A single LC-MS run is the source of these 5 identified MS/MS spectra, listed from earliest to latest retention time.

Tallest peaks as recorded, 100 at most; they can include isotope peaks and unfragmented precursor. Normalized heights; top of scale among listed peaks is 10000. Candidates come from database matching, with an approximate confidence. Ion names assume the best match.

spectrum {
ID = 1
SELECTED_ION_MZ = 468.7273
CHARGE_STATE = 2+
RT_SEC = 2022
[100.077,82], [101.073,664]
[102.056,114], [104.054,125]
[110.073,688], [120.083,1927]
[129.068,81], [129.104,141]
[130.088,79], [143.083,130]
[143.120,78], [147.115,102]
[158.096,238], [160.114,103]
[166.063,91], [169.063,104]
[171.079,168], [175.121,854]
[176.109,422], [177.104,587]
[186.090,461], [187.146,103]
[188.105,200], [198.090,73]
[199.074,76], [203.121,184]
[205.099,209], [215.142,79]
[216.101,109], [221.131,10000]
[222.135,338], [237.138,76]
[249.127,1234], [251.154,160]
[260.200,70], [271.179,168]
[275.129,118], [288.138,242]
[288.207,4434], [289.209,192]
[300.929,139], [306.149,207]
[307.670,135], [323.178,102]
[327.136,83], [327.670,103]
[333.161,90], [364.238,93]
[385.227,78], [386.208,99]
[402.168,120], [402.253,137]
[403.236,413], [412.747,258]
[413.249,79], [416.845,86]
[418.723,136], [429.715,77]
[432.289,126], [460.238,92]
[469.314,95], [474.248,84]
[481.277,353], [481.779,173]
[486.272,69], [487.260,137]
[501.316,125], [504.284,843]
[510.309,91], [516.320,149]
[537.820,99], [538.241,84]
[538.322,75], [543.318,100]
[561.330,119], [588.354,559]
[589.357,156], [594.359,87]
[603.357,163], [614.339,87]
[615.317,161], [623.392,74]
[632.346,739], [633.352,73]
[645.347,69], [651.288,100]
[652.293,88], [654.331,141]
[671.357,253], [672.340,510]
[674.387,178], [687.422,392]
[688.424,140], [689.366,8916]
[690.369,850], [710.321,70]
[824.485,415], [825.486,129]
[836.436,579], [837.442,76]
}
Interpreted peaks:
- 102.056: a1
- 104.054: imm. M
- 129.104: y1-H2O
- 130.088: y1-NH3
- 147.115: y1
- 260.200: y2
- 432.289: y4
- 543.318: y5-H2O
- 561.330: y5
Proposed sequence: EDMEATLK
Match probability: 90%

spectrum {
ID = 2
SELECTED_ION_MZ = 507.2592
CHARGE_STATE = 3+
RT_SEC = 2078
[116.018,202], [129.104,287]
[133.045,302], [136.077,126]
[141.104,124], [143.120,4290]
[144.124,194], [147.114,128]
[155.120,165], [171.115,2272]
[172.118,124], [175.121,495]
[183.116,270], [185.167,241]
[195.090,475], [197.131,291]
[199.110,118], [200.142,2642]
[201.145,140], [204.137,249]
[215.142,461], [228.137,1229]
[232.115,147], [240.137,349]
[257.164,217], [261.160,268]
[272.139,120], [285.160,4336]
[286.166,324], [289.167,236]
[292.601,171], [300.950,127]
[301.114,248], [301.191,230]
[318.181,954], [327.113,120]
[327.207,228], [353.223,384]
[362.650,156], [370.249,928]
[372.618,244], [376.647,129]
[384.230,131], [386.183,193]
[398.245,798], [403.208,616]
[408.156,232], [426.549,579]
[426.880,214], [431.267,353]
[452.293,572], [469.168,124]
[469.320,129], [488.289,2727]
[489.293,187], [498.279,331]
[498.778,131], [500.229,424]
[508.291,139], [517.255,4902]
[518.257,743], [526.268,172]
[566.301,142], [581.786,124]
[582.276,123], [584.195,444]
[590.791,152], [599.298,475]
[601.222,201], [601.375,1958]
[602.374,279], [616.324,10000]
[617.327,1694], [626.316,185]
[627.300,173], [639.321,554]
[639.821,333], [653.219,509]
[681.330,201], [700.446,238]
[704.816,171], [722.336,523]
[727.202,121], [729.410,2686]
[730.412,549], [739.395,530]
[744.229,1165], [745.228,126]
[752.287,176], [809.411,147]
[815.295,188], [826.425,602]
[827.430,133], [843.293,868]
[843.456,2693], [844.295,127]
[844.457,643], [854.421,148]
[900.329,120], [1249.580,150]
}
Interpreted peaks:
- 136.077: imm. Y
- 175.121: y1
- 215.142: a2
- 272.139: y2-H2O
- 426.549: y10³⁺
- 426.880: y10³⁺ M+1
- 526.268: y8²⁺
- 566.301: y4
- 581.786: y9-H2O²⁺
- 582.276: y9-NH3²⁺
- 590.791: y9²⁺
- 639.321: y10²⁺
- 639.821: y10²⁺ M+1
- 681.330: y5
Proposed sequence: ELPENQKDYLDR
Match probability: 90%
Probable co-eluting peptide: GLNIVNNNR (2+), giving b2 171.115, b3 285.160, y2 289.167, b4 398.245, y3 403.208, y4 517.255, y5 616.324, y6 729.410, y7 843.456

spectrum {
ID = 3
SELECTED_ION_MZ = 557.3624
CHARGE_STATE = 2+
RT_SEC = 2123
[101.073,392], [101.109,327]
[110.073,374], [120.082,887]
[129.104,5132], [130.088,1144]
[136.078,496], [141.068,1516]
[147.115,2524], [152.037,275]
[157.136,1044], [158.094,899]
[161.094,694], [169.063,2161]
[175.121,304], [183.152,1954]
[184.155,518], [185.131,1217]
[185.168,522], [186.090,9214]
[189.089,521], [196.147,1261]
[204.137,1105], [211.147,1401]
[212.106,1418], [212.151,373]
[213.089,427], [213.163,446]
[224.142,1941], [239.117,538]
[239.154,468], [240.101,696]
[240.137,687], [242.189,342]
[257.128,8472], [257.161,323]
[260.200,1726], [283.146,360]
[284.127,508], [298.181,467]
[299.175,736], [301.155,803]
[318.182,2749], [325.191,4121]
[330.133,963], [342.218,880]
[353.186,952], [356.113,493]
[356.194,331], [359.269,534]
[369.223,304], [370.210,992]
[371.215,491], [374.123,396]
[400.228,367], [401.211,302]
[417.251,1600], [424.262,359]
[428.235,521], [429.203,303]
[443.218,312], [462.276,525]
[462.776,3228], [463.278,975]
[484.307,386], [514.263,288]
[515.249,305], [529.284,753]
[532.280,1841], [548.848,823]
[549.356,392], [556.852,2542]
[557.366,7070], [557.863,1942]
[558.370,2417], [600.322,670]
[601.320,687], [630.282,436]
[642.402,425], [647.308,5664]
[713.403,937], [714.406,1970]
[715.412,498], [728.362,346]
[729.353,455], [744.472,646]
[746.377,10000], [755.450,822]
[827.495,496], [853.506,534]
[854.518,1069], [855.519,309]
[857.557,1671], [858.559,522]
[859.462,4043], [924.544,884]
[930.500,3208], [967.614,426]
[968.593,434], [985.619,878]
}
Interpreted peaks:
- 101.073: imm. Q
- 101.109: a1
- 129.104: y1-H2O
- 130.088: y1-NH3
- 147.115: y1
- 239.154: b2-H2O
- 240.137: b2-NH3
- 242.189: y2-H2O
- 257.161: b2
- 260.200: y2
- 359.269: y3
- 369.223: b7-H2O²⁺
- 484.307: b9²⁺
- 548.848: precursor-NH3²⁺
- 744.472: y7
- 755.450: b7
- 854.518: b8
- 855.519: b8 M+1
- 857.557: y8
- 858.559: y8 M+1
- 967.614: b9
- 968.593: y9-NH3
- 985.619: y9
Proposed sequence: KQLNATVVLK
Match probability: 90%
Probable co-eluting peptide: ANALVDDVNGK (2+), giving b2 186.090, y2 204.137, b3 257.128, y3 318.182, y4 417.251, y5 532.280, y6 647.308, y7 746.377, y8 859.462, y9 930.500

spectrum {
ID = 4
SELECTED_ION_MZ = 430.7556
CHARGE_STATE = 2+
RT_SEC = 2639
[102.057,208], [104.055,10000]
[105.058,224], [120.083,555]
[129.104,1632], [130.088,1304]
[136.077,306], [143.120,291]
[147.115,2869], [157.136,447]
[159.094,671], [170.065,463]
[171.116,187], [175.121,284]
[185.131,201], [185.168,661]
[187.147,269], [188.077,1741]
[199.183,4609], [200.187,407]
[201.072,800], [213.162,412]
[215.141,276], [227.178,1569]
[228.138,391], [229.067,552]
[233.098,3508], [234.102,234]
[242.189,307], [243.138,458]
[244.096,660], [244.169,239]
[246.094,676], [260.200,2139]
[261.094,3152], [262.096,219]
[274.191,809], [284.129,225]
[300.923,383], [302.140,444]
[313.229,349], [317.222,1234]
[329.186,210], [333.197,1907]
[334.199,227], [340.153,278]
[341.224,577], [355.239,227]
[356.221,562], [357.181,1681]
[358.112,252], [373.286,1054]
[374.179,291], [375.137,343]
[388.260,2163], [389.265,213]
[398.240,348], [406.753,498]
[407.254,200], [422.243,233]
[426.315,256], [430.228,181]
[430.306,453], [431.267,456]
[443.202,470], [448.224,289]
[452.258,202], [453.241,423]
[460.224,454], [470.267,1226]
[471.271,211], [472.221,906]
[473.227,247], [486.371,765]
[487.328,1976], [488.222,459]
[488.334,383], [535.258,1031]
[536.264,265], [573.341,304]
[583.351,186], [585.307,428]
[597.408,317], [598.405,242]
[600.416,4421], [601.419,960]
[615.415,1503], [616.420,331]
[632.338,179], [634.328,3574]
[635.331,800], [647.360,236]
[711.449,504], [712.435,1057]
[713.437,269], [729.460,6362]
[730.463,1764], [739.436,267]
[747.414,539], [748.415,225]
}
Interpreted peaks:
- 102.057: imm. E
- 104.055: imm. M
- 105.058: imm. M M+1
- 129.104: y1-H2O
- 130.088: y1-NH3
- 147.115: y1
- 229.067: b2-NH3
- 242.189: y2-H2O
- 246.094: b2
- 260.200: y2
- 356.221: int ELL
- 357.181: int NEL
- 358.112: b3-NH3
- 373.286: y3
- 375.137: b3
- 422.243: precursor-NH3²⁺
- 470.267: int NELL
- 471.271: int NELL M+1
- 486.371: y4
- 488.222: b4
- 597.408: y5-H2O
- 615.415: y5
- 616.420: y5 M+1
- 711.449: y6-H2O
- 712.435: y6-NH3
- 713.437: y6-NH3 M+1
- 729.460: y6
- 730.463: y6 M+1
Proposed sequence: MNELLLK
Match probability: 90%

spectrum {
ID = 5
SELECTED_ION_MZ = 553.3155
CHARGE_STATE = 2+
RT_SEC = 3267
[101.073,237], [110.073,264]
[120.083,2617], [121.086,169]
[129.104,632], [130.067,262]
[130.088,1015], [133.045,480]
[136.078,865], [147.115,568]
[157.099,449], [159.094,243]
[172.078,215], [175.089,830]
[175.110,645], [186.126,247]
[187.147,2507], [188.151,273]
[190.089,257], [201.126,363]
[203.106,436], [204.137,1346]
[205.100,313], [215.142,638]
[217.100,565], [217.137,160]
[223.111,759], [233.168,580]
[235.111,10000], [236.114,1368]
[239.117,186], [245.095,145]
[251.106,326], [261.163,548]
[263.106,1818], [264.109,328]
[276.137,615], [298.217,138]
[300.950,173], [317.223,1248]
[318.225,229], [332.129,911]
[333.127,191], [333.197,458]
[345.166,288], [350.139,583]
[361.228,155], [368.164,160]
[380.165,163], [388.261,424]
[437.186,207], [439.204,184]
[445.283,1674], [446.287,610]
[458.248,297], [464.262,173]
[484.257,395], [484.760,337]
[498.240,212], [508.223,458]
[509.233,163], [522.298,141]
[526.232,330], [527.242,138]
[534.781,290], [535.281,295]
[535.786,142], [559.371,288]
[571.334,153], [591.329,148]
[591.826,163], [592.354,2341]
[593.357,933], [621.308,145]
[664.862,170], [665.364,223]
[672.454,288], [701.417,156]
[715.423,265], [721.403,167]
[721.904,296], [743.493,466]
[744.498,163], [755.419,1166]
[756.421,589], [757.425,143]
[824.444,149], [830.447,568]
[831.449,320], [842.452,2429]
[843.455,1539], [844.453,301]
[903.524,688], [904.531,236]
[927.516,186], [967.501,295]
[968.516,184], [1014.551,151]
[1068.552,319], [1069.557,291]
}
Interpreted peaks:
- 129.104: y1-H2O
- 130.088: y1-NH3
- 133.045: imm. C(cam)
- 147.115: y1
- 159.094: imm. W
- 175.110: a2
- 203.106: b2
- 333.197: y2
- 559.371: y4
- 672.454: y5
- 743.493: y6
- 744.498: y6 M+1
- 755.419: b7-H2O
- 756.421: b7-H2O M+1
- 757.425: b7-H2O M+2
- 903.524: y7
- 904.531: y7 M+1
Proposed sequence: TTC[Carbamidomethyl]ALLLWK
Match probability: 90%

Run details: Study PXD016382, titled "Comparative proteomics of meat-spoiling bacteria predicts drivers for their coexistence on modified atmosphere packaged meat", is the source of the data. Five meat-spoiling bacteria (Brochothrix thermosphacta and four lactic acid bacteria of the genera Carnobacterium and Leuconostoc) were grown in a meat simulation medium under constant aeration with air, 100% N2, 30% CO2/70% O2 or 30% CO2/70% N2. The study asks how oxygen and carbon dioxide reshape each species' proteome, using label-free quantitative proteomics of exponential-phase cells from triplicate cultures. The sample: material: bacterial cells; medium: meat simulation medium; time: exponential growth phase. Protein digestion was performed with trypsin. Data were collected with HCD fragmentation on Q Exactive HF-X.